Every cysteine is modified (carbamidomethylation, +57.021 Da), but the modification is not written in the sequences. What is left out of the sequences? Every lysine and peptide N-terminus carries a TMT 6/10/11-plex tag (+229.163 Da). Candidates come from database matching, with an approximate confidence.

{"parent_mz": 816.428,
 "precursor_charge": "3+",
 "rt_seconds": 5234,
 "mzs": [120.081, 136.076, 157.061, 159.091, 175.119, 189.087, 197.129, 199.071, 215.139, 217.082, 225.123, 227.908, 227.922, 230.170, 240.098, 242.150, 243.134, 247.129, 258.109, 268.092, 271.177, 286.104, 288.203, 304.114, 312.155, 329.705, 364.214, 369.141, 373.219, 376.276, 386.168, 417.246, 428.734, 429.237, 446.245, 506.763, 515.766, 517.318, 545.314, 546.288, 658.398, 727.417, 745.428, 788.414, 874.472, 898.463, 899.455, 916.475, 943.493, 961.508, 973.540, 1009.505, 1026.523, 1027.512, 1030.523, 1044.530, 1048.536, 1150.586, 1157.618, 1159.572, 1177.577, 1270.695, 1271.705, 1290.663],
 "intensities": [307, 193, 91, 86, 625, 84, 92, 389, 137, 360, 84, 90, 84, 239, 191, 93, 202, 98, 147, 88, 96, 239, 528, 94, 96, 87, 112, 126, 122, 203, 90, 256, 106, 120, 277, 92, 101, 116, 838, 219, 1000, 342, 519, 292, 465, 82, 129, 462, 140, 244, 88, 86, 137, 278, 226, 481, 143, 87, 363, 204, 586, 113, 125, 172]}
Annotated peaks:
y1 175.119
y2 288.203
y3 417.246
y4 546.288
y6 788.414
y7 916.475
y8 1044.530
y9 1157.618
y10 1270.695
b2 446.245
b3 545.314
b4 658.398
b5 745.428
b6 874.472
b7 961.508
b8 1048.536
b9 1177.577
b10 1290.663
y2-NH3 271.177
y7-H2O 898.463
y7-NH3 899.455
y8-H2O 1026.523
y8-NH3 1027.512
b5-H2O 727.417
b7-H2O 943.493
b8-H2O 1030.523
b9-H2O 1159.572
a3 517.318
int(SE-CO) 189.087
int(SE-H2O) 199.071
int(EL-CO) 215.139
int(SE) 217.082
int(EL-H2O) 225.123
int(QE-H2O) 240.098
int(LQ) 242.150
int(EL) 243.134
int(QE) 258.109
int(SES-H2O) 286.104
int(SES) 304.114
int(QQE) 386.168
int(EVLS) 429.237
whole tag 230.170
y10 isotope 1271.705
Proposed peptide: SEVLSESSELLQQELEELR, probability 99%
Chemical formula: C101[13C]4H176N25[15N]O40
Monoisotopic mass: 2446.2642 Da
Share of listed intensity explained: 83%
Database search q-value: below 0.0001
Taxon: Homo sapiens
Order taken from the database: S1-E2, E14-L15

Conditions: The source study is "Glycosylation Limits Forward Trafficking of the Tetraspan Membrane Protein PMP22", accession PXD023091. Sample species: Homo sapiens. Recorded for this sample: strain: HEK293; material: cell lysate; treatment: anti-myc co-immunoprecipitation (PMP22 bait); extract: anti-myc immunoprecipitate; method: TMT 6-plex, MudPIT LC-MS/MS. The digestion used trypsin. Fragmentation mode: HCD.